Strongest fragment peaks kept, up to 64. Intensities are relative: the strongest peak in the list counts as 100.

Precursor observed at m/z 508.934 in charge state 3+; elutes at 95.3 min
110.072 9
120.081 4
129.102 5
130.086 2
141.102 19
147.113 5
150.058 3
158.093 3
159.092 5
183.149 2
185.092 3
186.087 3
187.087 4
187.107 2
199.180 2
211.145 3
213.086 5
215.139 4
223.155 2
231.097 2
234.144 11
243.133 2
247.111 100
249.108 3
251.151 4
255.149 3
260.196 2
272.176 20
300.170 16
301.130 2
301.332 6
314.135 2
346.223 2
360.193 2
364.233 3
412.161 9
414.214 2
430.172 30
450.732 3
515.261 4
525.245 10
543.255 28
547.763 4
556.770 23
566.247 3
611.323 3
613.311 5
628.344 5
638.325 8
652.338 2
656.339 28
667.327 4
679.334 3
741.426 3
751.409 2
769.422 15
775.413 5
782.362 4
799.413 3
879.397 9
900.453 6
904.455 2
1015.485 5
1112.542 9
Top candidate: IWIPDTFFRN(deam)SK 50% or LWIPDTFFRN(deam)SK 50%
Interpreted peaks (top candidate): y9 2+ at 556.770; a2 at 272.176; b2 at 300.170; y2 at 234.144; y9 at 1112.542; y7 at 900.453; y1-H2O at 129.102; y8 at 1015.485; immonium W at 159.092; y10 2+ at 613.311; y1 at 147.113; y9-H2O 2+ at 547.763; immonium F at 120.081; y7 2+ at 450.732; y6 at 799.413; PDT internal at 314.135; y5 at 652.338; y1-NH3 at 130.086

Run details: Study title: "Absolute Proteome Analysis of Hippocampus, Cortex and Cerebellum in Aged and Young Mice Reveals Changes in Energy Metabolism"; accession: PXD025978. The specimen is from Mus musculus. Digestion enzyme: trypsin. The measurements used Q Exactive HF as the mass spectrometer and HCD for fragmentation.